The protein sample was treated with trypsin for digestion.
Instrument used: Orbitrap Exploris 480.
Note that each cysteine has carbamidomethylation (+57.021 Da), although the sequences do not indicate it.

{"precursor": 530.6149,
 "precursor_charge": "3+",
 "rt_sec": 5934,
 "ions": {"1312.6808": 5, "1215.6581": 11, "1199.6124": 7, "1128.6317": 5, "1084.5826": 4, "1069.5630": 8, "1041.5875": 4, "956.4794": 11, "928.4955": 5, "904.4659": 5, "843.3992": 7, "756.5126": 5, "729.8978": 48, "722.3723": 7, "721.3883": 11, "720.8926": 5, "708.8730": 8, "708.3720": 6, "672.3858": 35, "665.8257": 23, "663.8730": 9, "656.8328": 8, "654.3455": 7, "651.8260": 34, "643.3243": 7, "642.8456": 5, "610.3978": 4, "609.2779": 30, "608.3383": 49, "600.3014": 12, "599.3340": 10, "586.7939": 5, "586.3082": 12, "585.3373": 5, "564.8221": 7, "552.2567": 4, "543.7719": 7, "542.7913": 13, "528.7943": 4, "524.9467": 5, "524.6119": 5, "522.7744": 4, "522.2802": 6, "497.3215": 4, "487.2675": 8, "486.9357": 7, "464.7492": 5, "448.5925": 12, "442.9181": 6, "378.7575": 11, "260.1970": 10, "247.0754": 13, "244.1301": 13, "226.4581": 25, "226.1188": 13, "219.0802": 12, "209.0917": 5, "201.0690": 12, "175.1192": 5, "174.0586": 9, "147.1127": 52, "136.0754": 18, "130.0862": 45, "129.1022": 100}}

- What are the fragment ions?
  147.1127,y1 +K
260.1970,y2 +I
756.5126,y6
378.7575,y6++
1128.6317,y9 +NEE
564.8221,y9++
1215.6581,y10 +S
608.3383,y10++
672.3858,y11++ +K
448.5925,y11+++
729.8978,y12++ +D
486.9357,y12+++
247.0754,b2 +MD
552.2567,b9++
609.2779,b10++ +N
665.8257,b11++ +L
722.3723,b12++ +I
129.1022,y1-H2O
130.0862,y1-NH3
599.3340,y10-H2O++
663.8730,y11-NH3++
720.8926,y12-H2O++
721.3883,y12-NH3++
219.0802,a2
524.6119,precursor-H2O+++
524.9467,precursor-NH3+++
244.1301,DK internal
497.3215,LRNL internal
487.2675,y12+++ isotope

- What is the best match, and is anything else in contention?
  MDKSNEELRNLIK (99%)